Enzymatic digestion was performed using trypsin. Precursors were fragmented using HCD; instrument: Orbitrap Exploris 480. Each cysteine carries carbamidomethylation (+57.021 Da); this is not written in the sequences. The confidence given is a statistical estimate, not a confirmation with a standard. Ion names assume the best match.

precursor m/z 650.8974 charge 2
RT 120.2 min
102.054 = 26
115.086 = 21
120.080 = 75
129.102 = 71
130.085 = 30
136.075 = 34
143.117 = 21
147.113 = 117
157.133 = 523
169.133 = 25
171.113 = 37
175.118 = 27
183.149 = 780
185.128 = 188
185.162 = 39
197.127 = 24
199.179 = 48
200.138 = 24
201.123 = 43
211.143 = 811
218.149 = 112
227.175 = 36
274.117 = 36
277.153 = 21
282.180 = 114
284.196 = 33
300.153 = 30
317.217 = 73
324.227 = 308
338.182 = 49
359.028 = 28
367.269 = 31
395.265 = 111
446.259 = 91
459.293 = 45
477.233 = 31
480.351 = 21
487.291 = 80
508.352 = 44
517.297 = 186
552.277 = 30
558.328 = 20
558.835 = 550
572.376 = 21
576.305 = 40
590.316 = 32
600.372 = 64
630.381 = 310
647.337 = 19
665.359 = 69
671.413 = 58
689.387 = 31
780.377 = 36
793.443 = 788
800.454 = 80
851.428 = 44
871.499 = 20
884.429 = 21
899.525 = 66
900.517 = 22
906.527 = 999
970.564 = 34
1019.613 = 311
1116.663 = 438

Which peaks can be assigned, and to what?
147.113	y1
218.149	y2
317.217	y3
446.259	y4
517.297	y5
630.381	y6
793.443	y7
906.527	y8
1019.613	y9
1116.663	y10
558.835	y10 2+
185.128	b2
282.180	b3
395.265	b4
508.352	b5
671.413	b6
129.102	y1-H2O
130.085	y1-NH3
200.138	y2-H2O
201.123	y2-NH3
157.133	a2
367.269	a4
480.351	a5
143.117	internal VA-CO
171.113	internal VA
183.149	internal LP-CO
199.179	internal LL-CO
211.143	internal LP
227.175	internal LL
277.153	internal LY
300.153	internal AEV
324.227	internal LPL
477.233	internal YLAE
487.291	internal PLLY
600.372	internal PLLYL
102.054	immonium E
136.075	immonium Y

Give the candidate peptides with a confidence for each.
  ALPLLYLAEVAK - very high

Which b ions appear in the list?
b2, b3, b4, b5 and b6.

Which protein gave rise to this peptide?
Apple domain-containing protein (pRL110013, Q1M724, Rhizobium johnstonii), residues 1379 to 1390 (shared; other genes: 18).

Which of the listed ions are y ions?
y1, y2, y3, y4, y5, y6, y7, y8, y9 and y10.

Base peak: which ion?
The m/z 906.527 peak is y8, meaning the last 8 residues (LYLAEVAK), charge 1+.